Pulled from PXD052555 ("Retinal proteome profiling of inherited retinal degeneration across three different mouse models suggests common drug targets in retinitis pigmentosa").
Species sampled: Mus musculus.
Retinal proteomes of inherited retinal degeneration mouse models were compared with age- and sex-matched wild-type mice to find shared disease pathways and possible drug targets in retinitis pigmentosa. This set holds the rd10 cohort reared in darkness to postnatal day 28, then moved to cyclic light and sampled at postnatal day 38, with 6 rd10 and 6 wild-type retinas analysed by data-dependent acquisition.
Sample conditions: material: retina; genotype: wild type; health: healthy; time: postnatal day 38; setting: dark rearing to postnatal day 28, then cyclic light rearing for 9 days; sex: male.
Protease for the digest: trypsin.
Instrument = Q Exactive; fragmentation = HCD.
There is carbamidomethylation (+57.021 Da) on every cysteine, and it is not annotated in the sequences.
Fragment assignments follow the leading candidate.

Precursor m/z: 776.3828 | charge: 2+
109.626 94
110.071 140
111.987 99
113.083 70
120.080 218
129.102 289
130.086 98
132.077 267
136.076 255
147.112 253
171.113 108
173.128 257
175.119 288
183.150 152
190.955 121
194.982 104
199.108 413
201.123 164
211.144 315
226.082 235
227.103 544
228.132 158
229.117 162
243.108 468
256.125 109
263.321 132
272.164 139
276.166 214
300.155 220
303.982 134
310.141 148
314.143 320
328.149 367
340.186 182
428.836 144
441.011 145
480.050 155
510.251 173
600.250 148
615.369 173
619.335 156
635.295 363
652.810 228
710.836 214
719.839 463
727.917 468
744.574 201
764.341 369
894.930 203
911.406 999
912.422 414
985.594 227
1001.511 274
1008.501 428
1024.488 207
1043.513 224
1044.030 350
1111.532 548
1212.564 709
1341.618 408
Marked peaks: {"911.406": "y7", "1212.564": "y10", "1111.532": "y9", "719.839": "y12++", "1341.618": "y11", "764.341": "y6", "328.149": "internal-PET", "635.295": "y5", "211.144": "b2", "175.119": "y1", "120.080": "immonium F", "276.166": "y2", "710.836": "y12-H2O++", "1024.488": "y8", "340.186": "b3", "510.251": "b5-H2O", "183.150": "a2", "310.141": "internal-PET-H2O"}
Best hit: LPETSLFETEETR
ID confidence: 99%
Alternatives: none close
Modifications: none
Formula: C67H106N16O26
Precursor error: +3.0 ppm
Matched intensity: 41%
Backbone bonds with an ion: 10 of 12
Protein: Lysine--tRNA ligase (Kars1, Q99MN1)
Location: 406-418
Protein's organism: Mus musculus
Residues the ladder does not order: T9-E11